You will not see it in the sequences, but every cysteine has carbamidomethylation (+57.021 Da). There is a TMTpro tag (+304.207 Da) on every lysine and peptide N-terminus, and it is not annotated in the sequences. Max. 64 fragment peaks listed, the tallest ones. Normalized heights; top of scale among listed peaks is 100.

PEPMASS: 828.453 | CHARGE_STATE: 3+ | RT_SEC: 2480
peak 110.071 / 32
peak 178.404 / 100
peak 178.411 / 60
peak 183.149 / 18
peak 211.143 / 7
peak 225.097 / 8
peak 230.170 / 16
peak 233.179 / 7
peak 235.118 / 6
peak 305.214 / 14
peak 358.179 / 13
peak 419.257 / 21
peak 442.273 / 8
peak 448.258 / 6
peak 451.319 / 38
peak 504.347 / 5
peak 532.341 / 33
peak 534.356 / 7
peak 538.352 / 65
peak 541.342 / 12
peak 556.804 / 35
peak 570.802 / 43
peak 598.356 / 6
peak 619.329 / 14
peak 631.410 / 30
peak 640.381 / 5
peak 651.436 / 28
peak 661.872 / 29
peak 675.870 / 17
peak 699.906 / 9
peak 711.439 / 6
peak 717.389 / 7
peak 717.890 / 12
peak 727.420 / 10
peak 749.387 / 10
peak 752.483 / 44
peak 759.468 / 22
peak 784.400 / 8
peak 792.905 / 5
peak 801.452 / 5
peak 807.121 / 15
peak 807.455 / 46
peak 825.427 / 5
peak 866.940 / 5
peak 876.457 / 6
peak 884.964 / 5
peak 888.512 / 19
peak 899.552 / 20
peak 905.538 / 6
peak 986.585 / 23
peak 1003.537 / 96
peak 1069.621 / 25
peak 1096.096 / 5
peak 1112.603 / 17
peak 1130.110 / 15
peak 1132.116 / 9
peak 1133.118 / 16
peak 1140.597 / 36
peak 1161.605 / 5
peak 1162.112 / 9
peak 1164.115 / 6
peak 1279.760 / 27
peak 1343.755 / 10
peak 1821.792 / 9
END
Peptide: NIVQEDHPIM[Oxidation]SFTISK
Confidence: secure, 99%
Modifications: oxidation on M10
Explained intensity: 60%
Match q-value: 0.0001
From protein: WD repeat-containing protein 26 (WDR26, Q9H7D7)
Residues: 521-536
Measured neutral mass: 2482.337 Da
Ions assigned: 451.32 -> y1, 538.35 -> y2, 651.44 -> y3, 752.48 -> y4, 899.55 -> y5, 986.59 -> y6, 1343.76 -> y9, 419.26 -> b1, 532.34 -> b2, 631.41 -> b3, 759.47 -> b4, 888.51 -> b5, 1003.54 -> b6, 1140.60 -> b7, 570.80 -> b7²⁺, 619.33 -> b8²⁺, 675.87 -> b9²⁺, 749.39 -> b10²⁺, 792.91 -> b11²⁺, 1069.62 -> y7-CH4SO, 1279.76 -> y9-CH4SO, 504.35 -> a2, 1112.60 -> a7, 807.12 -> precursor-CH4SO³⁺, 183.15 -> int(PI-CO), 211.14 -> int(PI), 235.12 -> int(HP), 358.18 -> int(PIM[Oxidation]), 110.07 -> immonium H, 305.21 -> whole tag

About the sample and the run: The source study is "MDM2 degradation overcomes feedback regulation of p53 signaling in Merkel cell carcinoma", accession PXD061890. Sample species: Homo sapiens. Digested with trypsin. Fragmentation by HCD; spectra measured on Orbitrap Fusion Lumos.